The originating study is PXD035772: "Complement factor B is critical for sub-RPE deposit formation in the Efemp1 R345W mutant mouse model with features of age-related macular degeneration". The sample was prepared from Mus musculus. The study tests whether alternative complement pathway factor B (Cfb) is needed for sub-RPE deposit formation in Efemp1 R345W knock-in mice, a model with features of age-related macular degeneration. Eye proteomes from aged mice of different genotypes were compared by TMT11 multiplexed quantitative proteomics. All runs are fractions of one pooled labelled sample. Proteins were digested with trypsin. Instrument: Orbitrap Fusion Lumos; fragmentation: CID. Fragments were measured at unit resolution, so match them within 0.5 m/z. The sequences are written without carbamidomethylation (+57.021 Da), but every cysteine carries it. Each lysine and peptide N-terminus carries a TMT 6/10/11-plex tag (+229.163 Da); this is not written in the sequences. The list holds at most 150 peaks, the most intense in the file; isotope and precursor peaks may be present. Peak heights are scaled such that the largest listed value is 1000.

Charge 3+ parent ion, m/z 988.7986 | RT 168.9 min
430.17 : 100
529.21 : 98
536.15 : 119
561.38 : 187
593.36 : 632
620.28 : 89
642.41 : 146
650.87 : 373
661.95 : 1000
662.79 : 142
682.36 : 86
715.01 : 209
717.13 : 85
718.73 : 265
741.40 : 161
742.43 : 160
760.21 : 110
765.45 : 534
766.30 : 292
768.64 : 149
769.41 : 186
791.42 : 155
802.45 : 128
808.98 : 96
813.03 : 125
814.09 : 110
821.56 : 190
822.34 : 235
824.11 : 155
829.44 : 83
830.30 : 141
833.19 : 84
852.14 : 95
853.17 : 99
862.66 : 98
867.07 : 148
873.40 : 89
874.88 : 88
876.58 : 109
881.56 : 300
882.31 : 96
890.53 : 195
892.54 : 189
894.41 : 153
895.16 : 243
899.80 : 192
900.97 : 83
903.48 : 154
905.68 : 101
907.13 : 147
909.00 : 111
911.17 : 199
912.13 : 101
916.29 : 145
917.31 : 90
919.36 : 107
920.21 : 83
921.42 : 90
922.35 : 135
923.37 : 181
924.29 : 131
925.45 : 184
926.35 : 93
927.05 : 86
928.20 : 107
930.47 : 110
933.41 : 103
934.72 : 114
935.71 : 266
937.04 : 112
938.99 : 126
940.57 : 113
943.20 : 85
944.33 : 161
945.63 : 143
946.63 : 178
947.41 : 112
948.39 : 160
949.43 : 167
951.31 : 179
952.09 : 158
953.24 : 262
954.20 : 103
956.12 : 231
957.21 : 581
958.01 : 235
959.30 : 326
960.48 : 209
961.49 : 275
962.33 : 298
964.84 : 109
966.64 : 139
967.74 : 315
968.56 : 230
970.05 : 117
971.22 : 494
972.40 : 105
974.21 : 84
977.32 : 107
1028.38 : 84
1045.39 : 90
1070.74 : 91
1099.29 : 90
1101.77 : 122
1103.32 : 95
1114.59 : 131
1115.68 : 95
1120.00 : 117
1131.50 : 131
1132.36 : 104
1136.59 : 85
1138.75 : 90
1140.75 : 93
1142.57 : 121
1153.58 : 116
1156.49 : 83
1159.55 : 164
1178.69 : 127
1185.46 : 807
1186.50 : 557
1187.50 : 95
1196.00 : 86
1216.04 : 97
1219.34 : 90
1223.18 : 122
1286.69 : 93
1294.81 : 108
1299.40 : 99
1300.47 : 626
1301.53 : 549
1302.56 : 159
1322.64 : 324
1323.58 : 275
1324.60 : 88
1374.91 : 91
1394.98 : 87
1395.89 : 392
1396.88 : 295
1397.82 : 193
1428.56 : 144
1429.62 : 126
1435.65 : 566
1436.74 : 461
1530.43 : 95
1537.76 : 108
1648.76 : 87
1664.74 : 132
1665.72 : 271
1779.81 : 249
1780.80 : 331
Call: LSVLCQDNYLTQDPEEM(+15.99)M(+15.99)CK (prob. 0.99)
Calculated monoisotopic mass: 2963.3790 Da
Precursor mass error: -1.7 ppm
Matched intensity: 36%
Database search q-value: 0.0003
Taxon: Mus musculus
Neutral mass: 2963.374 Da
Order not shown by the fragments: L1-S2, D7-N8, C19-K20
Interpreted peaks:
- 430.17: b2
- 529.21: b3
- 536.15: y2
- 593.36: y7++
- 642.41: b4
- 650.87: y8++
- 661.95: b9++
- 765.45: y10++
- 802.45: b5
- 830.30: y4
- 881.56: b13-H2O++
- 890.53: b13++
- 903.48: y12++
- 930.47: b6
- 938.99: b14++
- 959.30: y5
- 1159.55: b8
- 1185.46: y7
- 1186.50: y7 isotope
- 1300.47: y8
- 1301.53: y8 isotope
- 1322.64: b9
- 1323.58: b9 isotope
- 1428.56: y9
- 1429.62: y9 isotope
- 1435.65: b10
- 1436.74: b10 isotope
- 1664.74: b12
- 1779.81: b13
- 1780.80: b13 isotope